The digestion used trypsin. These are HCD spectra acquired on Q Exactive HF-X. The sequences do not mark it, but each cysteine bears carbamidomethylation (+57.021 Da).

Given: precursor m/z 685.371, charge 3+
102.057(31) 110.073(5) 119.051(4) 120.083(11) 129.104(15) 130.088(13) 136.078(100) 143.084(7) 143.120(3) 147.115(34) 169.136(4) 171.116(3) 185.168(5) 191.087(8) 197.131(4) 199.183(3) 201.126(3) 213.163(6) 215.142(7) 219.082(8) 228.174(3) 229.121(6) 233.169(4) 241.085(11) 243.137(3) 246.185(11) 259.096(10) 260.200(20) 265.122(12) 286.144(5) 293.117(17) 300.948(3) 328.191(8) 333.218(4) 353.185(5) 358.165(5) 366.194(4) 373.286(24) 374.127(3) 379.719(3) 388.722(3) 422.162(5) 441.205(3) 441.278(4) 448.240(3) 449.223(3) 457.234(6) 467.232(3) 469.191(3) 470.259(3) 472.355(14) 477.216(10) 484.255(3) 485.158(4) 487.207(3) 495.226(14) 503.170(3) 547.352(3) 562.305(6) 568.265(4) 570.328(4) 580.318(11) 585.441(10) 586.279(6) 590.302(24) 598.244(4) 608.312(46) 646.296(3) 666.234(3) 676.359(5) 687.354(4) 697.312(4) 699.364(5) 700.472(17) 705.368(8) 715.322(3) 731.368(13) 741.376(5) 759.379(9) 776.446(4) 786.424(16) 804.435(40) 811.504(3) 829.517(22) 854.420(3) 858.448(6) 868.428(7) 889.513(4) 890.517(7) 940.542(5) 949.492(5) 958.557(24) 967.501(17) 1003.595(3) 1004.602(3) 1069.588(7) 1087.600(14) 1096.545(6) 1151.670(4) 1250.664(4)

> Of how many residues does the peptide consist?
A total of 17 residues.

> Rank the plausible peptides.
EIDHLPVYEEEDLVIIK
Estimated probability: 0.99

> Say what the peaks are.
a1 at 102.057; immonium H at 110.073; y1-H2O at 129.104; y1-NH3 at 130.088; immonium Y at 136.078; y1 at 147.115; internal-PV-CO at 169.136; internal-LV-CO at 185.168; internal-PV at 197.131; internal-ID-CO at 201.126; internal-LV at 213.163; a2 at 215.142; internal-ID at 229.121; internal-EE-H2O at 241.085; b2 at 243.137; internal-EE at 259.096; y2 at 260.200; internal-YE-CO at 265.122; internal-YE at 293.117; internal-DLV at 328.191; b6++ at 353.185; b3 at 358.165; y3 at 373.286; internal-EED at 374.127; internal-YEE at 422.162; internal-DLVI at 441.278; internal-EDLV at 457.234; a4 at 467.232; y4 at 472.355; b4-H2O at 477.216; b8++ at 484.255; internal-EEDL at 487.207; b4 at 495.226; internal-EEED at 503.170; a5 at 580.318; y5 at 585.441; b5-H2O at 590.302; b5 at 608.312; b6-H2O at 687.354; y6 at 700.472; b6 at 705.368; b7-H2O at 786.424; b7 at 804.435; y7-H2O at 811.504; y7 at 829.517; y8-H2O at 940.542; b8-H2O at 949.492; y8 at 958.557; b8 at 967.501; y9-H2O at 1069.588; y9 at 1087.600; b9 at 1096.545; y10 at 1250.664

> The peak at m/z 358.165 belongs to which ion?
Ion: b3. m/z: 358.165. Corresponds to the first 3 residues (EID), charge 1+.

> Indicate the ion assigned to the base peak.
m/z: 136.078 | Ion: immonium Y | Description: the immonium ion of tyrosine